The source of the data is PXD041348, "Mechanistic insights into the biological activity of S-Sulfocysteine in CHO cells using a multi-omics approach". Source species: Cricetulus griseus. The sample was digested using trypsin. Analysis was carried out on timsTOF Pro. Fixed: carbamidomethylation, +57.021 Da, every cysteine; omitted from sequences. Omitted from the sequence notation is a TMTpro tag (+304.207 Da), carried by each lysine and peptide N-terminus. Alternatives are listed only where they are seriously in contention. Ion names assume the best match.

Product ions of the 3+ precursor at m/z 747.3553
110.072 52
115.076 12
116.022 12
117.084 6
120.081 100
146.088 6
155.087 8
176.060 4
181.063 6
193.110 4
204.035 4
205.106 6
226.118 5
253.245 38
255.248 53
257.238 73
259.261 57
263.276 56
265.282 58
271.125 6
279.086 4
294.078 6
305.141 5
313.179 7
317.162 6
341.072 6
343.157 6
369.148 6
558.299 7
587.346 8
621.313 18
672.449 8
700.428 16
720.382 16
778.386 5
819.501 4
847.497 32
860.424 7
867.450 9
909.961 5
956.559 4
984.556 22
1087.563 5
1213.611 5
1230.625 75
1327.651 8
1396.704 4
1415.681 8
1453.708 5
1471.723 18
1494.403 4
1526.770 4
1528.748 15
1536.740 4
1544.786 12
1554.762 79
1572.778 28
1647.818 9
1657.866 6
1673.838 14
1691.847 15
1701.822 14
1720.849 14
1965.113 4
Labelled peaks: 294.078 -> y2+, 587.346 -> b3+, 700.428 -> b4+, 847.497 -> b5+, 984.556 -> b6+, 558.299 -> b7++, 1230.625 -> b8+, 1471.723 -> b11+, 1572.778 -> b12+, 860.424 -> b13++, 909.961 -> b14++, 1396.704 -> b10-H2O+, 1453.708 -> b11-H2O+, 1554.762 -> b12-H2O+, 778.386 -> b12-NH3++, 1701.822 -> b13-H2O+, 819.501 -> a5+, 956.559 -> a6+, 1544.786 -> a12+, 226.118 -> int PQ, 110.072 -> imm(H), 120.081 -> imm(F)
Best candidate: GPQLFHMDPSGTFVQCD
Confidence in the match: firm
Other contenders: none found
Chemical formula: C92[13C]7H147N23[15N]2O30S2; Calculated mass: 2239.0363 Da; Cleavages seen: 11 of 16; Observed mass: 2239.044 Da; Cleavage: one end was not made by the enzyme